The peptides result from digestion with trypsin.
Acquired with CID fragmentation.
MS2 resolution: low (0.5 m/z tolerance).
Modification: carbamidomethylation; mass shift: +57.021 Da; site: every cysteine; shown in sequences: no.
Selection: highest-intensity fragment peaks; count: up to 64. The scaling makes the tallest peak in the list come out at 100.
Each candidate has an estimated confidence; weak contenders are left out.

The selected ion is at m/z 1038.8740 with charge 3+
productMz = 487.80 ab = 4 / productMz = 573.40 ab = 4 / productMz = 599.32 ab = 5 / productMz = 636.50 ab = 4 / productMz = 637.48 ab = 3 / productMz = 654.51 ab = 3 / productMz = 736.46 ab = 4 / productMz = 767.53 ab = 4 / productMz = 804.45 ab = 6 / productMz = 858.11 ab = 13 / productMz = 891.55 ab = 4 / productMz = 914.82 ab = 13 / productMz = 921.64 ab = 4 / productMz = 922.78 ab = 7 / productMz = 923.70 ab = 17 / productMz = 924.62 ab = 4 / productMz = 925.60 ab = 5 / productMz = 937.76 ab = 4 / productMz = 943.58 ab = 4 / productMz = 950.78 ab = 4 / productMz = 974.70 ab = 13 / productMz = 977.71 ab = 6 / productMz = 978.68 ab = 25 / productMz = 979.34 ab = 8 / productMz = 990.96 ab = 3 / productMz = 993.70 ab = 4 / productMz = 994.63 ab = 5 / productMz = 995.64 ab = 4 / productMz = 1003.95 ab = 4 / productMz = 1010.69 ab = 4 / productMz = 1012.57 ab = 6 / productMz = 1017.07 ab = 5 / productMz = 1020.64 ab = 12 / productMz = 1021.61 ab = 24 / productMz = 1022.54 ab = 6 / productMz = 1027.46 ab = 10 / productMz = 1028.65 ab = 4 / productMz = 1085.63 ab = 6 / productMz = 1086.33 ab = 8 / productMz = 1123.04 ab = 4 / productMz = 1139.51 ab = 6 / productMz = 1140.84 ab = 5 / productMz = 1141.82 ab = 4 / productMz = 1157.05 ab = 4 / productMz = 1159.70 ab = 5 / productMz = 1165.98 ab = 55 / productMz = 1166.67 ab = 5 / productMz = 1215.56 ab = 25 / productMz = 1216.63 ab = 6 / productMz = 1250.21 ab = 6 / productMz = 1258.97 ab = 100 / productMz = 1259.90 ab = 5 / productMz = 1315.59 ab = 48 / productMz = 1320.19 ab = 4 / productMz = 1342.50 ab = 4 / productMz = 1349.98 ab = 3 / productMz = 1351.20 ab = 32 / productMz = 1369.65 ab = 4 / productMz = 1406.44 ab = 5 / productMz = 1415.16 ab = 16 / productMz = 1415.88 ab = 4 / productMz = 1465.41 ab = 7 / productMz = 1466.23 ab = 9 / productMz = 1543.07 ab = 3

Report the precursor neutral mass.
The calculation (m/z − 1.00728) × 3 returns 3113.600 Da.

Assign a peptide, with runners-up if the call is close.
* GQTQALSVCTLGALGDVQILDGLGVEESKR 99%

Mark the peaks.
804.45 is y7, 974.70 is y9, 1543.07 is y14, 858.11 is y16^2+, 914.82 is y17^2+, 978.68 is y19^2+, 1085.63 is y21^2+, 1165.98 is y22^2+, 1215.56 is y23^2+, 1258.97 is y24^2+, 1351.20 is y26^2+, 1415.16 is y27^2+, 1465.41 is y28^2+, 599.32 is b6, 1159.70 is b11, 1315.59 is y12 or y25^2+

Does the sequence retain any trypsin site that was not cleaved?
1, after K29.